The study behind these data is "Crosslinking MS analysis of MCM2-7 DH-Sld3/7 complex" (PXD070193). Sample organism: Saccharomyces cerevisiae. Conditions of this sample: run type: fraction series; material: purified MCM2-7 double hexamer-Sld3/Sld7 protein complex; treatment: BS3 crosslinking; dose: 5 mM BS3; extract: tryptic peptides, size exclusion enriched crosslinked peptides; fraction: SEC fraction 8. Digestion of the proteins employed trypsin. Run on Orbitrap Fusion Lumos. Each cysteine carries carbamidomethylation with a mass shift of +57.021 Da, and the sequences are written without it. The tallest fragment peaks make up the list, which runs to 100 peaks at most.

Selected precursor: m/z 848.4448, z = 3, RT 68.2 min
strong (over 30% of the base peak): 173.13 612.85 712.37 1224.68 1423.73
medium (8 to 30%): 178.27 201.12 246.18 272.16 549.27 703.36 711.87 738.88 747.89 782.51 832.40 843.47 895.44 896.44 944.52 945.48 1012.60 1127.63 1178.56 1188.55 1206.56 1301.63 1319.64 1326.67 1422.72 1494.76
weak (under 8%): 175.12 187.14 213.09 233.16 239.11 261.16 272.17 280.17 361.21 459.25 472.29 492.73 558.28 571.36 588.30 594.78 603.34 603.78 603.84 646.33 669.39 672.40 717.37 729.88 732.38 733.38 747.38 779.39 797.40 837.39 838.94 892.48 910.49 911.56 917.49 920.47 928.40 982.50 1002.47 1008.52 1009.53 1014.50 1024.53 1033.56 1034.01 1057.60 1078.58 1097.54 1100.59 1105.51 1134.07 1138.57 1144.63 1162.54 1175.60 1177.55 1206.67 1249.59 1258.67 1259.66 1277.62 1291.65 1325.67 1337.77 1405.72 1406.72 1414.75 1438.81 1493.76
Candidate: RHTTSITINNFNSITGNTVSLPR [strong]
PTMs: none
Chemical formula: C108H179N35O36
Monoisotopic mass: 2542.3252 Da
Share of listed intensity explained: 7%
Backbone bonds with an ion: 10 of 22
Observed mass: 2542.313 Da
Termini: one end was not made by the enzyme
Residues the ladder does not order: R1-F11, G16-N17, S20-L21
Marked peaks:
- 175.12: y1 +R
- 272.17: y2 +P
- 472.29: y4 +SL
- 571.36: y5 +V
- 672.40: y6 +T
- 843.47: y8 +GN
- 944.52: y9 +T
- 1057.60: y10 +I
- 1144.63: y11 +S
- 1258.67: y12 +N